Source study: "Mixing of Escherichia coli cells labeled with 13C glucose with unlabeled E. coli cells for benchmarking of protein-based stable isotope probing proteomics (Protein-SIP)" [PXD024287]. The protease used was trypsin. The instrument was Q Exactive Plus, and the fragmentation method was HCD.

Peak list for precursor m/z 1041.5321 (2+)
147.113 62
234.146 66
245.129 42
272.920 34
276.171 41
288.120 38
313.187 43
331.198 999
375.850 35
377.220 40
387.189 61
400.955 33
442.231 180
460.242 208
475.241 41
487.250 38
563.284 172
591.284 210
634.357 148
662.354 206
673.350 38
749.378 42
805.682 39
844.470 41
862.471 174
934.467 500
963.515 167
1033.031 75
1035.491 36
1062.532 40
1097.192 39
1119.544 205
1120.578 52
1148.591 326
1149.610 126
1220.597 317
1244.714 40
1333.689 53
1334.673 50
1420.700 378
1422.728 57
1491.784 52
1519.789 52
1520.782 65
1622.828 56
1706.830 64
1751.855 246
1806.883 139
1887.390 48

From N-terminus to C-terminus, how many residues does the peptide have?
It contains 19 residues.

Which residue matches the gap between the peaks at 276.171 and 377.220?
Between the peaks lies a gap of 101.049, matching threonine (T), for which the residue mass is 101.048.

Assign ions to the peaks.
147.11 -> y1, 234.15 -> y2, 331.20 -> y3, 460.24 -> y4, 591.28 -> y5, 934.47 -> y8, 1062.53 -> y9, 1119.54 -> y10, 1220.60 -> y11, 1333.69 -> y12, 1420.70 -> y13, 1519.79 -> y14, 1806.88 -> y17, 276.17 -> b2, 377.22 -> b3, 563.28 -> b5, 662.35 -> b6, 749.38 -> b7, 862.47 -> b8, 963.52 -> b9, 1148.59 -> b11, 1491.78 -> b14, 1622.83 -> b15, 1751.86 -> b16, 313.19 -> y3-18, 442.23 -> y4-18, 844.47 -> b8-18, 634.36 -> a6, 1033.03 -> precursor-17^2, 245.13 -> internal PF, 288.12 -> internal TGE, 387.19 -> internal TGEV, 475.24 -> internal PFVM, 1520.78 -> y14 M+1

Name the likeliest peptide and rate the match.
KFTGEVSLTGQPFVMEPSK (0.99)

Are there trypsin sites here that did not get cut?
1 in total, after K1.

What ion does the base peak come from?
m/z: 331.198 | Ion: y3 | Description: the last 3 residues (PSK), charge 1+

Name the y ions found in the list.
y1, y2, y3, y4, y5, y8, y9, y10, y11, y12, y13, y14 and y17.